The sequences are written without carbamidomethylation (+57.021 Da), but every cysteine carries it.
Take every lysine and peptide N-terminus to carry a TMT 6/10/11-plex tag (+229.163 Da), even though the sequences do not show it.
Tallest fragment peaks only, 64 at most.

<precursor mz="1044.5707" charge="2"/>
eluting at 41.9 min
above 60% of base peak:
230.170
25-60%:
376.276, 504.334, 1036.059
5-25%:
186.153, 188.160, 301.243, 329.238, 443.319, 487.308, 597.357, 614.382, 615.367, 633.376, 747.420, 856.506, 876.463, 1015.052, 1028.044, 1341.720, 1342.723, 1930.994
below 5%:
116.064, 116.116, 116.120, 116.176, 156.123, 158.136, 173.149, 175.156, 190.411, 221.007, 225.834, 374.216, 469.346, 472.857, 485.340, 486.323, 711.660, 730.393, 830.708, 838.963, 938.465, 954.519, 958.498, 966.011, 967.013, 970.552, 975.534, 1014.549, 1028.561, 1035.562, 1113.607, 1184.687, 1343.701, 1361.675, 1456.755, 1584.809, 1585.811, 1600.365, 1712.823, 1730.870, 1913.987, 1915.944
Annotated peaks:
* 230.170 = whole tag
* 376.276 = y_1
* 1036.059 = prec-NH3++
* 504.334 = y_2
* 747.420 = y_4
* 876.463 = y_5
* 856.506 = b_5
* 487.308 = y_2-NH3
* 614.382 = b_3
* 301.243 = a_1
* 615.367 = y_3-H2O
* 329.238 = b_1
* 597.357 = b_3-NH3
* 1342.723 = b_9 isotope
* 633.376 = y_3
* 1341.720 = b_9
* 1585.811 = b_11 isotope
* 1584.809 = b_11
* 1035.562 = prec-H2O++
* 970.552 = b_6
* 485.340 = b_2
* 730.393 = y_4-NH3
* 486.323 = y_2-H2O
* 975.534 = y_6
* 958.498 = y_6-NH3
* 1361.675 = y_9
* 1456.755 = y_10-H2O
* 1113.607 = b_7
Candidate: VRELENE(+14.02)VENEQK, probability 90%
Chemical formula: C83[13C]8H152N22[15N]2O31 | Calculated mass: 2087.1264 Da | Mass error: +0.2 ppm | Matched intensity: 71% | Bonds covered: 12 of 12 | Protein match: Myosin-4 (Myh4, Q5SX39) | Location: 1823-1835 | Species: Mus musculus | Observed mass: 2087.127 Da

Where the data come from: Taxonomy: Mus musculus. Conditions of this sample: strain: C57BL/6 background; material: tibialis anterior muscle; health: mixed: healthy and Duchenne muscular dystrophy models; multiplexed genotypes: wild type, mdx, mdx52 (3 mice each); fraction: IEF fraction 53. The protease used was trypsin. MS instrument: Q Exactive | fragmentation: HCD.